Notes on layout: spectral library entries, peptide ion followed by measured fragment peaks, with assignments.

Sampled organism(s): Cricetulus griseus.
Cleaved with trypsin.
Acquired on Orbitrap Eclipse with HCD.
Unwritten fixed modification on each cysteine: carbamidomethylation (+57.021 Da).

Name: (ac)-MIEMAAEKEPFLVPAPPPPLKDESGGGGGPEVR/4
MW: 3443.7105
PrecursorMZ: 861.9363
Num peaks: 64
169.097 9 internal PA
173.128 4
175.119 6 y1
181.624 12
195.113 4 internal PP
201.123 6
217.134 7 internal PF-CO
227.102 6 internal EP
242.114 6
245.129 6 internal PF
274.188 4 y2
287.142 4 b2
314.208 5
327.203 5
331.198 15
358.213 4 internal PFL
416.185 11 b3
458.239 4
486.235 9
517.932 8 y16(3+)
547.226 6 b4
550.283 7 y17(3+)
550.617 9 y17(3+) isotope
582.633 65 y18(3+)
586.770 5 b10(2+)
618.264 11 b5
619.361 6
638.662 5 y20(3+)
638.997 9 y20(3+) isotope
650.344 39
657.393 11
683.446 22
687.850 6
689.301 6 b6
714.419 7
728.367 4 y8
728.431 7
741.424 7
776.393 27 y16(2+)
777.923 4
782.513 8
784.938 4
824.919 29 y17(2+)
852.969 4
853.469 7
873.445 100 y18(2+)
898.538 7
908.962 6 y19(2+)
913.555 7
914.496 4
957.490 55 y20(2+)
965.497 6
1066.555 4
1073.584 7
1075.481 25 b9
1237.715 22
1270.618 5
1299.679 21
1319.601 20 b11
1392.744 4
1432.684 8 b12
1531.753 11 b13
1551.774 5 y16
1648.835 4 y17
P(correct): 99%